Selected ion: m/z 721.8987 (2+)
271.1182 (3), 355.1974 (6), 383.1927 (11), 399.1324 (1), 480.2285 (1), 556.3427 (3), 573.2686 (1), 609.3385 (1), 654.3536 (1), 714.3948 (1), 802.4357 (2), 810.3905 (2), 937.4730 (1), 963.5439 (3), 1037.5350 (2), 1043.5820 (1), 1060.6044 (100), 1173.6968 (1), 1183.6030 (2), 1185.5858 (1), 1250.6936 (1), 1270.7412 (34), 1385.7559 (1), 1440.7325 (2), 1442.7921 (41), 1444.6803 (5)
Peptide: GDPIPNEK[hydroxyisobutyryl]VFIK
ID confidence: 0.85
Mods: hydroxyisobutyrylation on K8; Chemical formula: C67H107N15O20; Theoretical neutral mass: 1441.7817 Da; Precursor mass error: +0.8 ppm; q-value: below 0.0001; Stretches of unproven order: N6-K8, V9-F10, I11-K12
Interpreted peaks: 355.1974: a4; 383.1927: b4; 937.4730: b8; 963.5439: y7; 1043.5820: y8-NH3; 1060.6044: y8; 1173.6968: y9; 1183.6030: b10; 1270.7412: y10; 1385.7559: y11; 1442.7921: p

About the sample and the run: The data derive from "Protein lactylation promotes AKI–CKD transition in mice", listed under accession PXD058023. Material from Mus musculus was analysed. The sample: material: kidney. Digestion was done with trypsin. Spectra were acquired on timsTOF Pro. Note that fragments of known charge are reported as if singly charged.